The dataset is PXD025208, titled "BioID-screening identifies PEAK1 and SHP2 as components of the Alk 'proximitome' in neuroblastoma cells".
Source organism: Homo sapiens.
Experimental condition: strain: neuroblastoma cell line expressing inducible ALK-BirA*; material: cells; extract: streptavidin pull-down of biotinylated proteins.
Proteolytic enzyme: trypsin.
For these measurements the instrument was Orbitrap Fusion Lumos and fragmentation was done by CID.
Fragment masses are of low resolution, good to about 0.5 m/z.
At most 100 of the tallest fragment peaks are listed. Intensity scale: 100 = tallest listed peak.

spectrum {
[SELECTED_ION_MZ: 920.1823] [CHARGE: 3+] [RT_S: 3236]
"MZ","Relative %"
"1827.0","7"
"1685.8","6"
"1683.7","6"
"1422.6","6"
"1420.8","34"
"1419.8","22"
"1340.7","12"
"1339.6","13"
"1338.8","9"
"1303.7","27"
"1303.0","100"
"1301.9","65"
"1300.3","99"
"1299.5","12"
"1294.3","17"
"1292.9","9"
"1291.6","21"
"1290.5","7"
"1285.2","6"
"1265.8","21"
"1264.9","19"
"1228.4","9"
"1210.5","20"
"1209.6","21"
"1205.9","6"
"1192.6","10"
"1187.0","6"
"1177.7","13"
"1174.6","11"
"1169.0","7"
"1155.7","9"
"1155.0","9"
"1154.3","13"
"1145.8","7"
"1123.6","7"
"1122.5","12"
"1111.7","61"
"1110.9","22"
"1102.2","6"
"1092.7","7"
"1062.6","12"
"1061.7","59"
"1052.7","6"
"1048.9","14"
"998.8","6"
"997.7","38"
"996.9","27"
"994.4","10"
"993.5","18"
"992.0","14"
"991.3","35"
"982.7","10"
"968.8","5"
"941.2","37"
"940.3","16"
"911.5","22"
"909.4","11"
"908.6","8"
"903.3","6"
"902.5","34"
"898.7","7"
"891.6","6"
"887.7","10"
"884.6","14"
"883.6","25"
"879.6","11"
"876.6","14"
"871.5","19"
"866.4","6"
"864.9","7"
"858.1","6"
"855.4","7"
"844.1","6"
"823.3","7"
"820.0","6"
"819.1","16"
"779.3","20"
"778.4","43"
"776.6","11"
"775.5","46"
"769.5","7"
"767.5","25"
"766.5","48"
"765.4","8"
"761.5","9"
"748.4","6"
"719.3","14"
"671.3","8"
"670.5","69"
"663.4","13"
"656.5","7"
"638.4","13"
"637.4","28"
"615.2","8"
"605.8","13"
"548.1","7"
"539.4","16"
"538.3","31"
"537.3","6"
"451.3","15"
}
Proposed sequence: [+304.2071]-TQEDK[+304.2071]EPISENIEVSK[+304.2071] (almost certain)
Modified residues: a TMTpro tag on the N-terminus, a TMTpro tag on K5 and a TMTpro tag on K16 | Molecular formula: C101[13C]21H203N23[15N]6O41 | Monoisotopic mass: 2757.5218 Da | Precursor error: +1.2 ppm | Matched intensity: 42% | Bonds covered: 11 of 15 | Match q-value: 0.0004 | Taxon: Homo sapiens
What each peak is: y1 = 451.3, y2 = 538.3, b5^2+ or y8^2+ = 605.8, y3 = 637.4, y3 isotope = 638.4, b3 = 663.4, b6^2+ = 670.5, y4-H2O = 748.4, y4 = 766.5, y4 isotope = 767.5, b8^2+ = 775.5, b4 = 778.4, b4 isotope = 779.3, b9^2+ = 819.1, y5 = 879.6, b10^2+ = 883.6, b11^2+ = 940.3, y12^2+ = 991.3, y6 = 993.5, y6 isotope = 994.4, b12^2+ = 996.9, y13^2+ = 1048.9, b13^2+ = 1061.7, b14-H2O^2+ = 1102.2, b14^2+ = 1110.9, y7 = 1122.5, y7 isotope = 1123.6, b15^2+ = 1155.0, b5-H2O or y8-NH3 = 1192.6, y8 = 1209.6, y8 isotope = 1210.5, b6 = 1339.6, b6 isotope = 1340.7, y10 = 1419.8